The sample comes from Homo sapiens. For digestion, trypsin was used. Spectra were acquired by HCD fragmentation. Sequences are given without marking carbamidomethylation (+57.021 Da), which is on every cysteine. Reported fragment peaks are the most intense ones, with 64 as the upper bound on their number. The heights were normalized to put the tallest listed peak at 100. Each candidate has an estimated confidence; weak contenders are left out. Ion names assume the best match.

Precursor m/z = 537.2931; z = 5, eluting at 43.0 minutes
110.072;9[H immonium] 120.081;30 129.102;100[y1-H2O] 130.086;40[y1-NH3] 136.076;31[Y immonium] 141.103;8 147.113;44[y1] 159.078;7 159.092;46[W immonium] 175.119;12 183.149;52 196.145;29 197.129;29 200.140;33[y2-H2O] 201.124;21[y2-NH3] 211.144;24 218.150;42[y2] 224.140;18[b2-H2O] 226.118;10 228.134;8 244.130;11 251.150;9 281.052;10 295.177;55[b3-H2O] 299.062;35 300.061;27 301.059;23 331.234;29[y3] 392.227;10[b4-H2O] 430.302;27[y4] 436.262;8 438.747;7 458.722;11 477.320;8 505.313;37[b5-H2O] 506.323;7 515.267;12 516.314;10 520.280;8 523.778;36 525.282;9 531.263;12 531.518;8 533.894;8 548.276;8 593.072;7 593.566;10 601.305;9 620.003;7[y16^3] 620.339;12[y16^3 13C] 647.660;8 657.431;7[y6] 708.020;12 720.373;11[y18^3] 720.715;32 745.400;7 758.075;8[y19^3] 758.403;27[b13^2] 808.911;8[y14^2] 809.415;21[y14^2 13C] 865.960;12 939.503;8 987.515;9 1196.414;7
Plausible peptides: {"QLAPIWDKLGETYKDHENIVIAK isolated at M+1": "90%"}
Mods: none; Calculated monoisotopic mass: 2680.4225 Da; Backbone bonds with an ion: 10 of 22; Source protein: Protein disulfide-isomerase (P4HB, P07237); Location: 402-424; Protein's organism: Homo sapiens; Precursor neutral mass: 2681.429 Da (M+1 peak); Residues the ladder does not order: Q1-P4, W6-D7, K8-L9, G10-Y13, K14-E17, N18-I19